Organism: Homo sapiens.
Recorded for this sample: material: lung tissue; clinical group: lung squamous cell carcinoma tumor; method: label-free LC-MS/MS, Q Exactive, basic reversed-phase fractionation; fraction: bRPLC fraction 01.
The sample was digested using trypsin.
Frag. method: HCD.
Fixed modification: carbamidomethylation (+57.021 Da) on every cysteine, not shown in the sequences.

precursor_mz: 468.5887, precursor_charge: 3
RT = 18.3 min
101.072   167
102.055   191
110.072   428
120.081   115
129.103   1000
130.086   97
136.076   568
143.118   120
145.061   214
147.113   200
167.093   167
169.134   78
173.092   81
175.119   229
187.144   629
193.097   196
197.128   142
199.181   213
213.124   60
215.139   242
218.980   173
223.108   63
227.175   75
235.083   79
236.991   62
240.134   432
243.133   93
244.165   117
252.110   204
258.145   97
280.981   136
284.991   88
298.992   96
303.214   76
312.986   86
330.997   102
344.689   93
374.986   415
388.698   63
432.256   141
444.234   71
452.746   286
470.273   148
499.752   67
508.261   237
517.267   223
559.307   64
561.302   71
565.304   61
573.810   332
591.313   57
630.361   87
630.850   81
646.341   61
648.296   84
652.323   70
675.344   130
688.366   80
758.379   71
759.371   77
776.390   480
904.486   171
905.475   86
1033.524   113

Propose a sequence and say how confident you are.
{"(+43.01)-TLIEKTNEERK": "99%"}

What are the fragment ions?
102.055 imm. E | 129.103 y1-H2O | 130.086 y1-NH3 | 145.061 b1 | 147.113 y1 | 240.134 b2-H2O | 258.145 b2 | 303.214 y2 | 388.698 y6++ | 432.256 y3 | 444.234 y7-NH3++ | 452.746 y7++ | 508.261 y8-H2O++ | 517.267 y8++ | 561.302 y4 | 573.810 y9++ | 675.344 y5 | 758.379 y6-H2O | 759.371 y6-NH3 | 776.390 y6 | 904.486 y7 | 1033.524 y8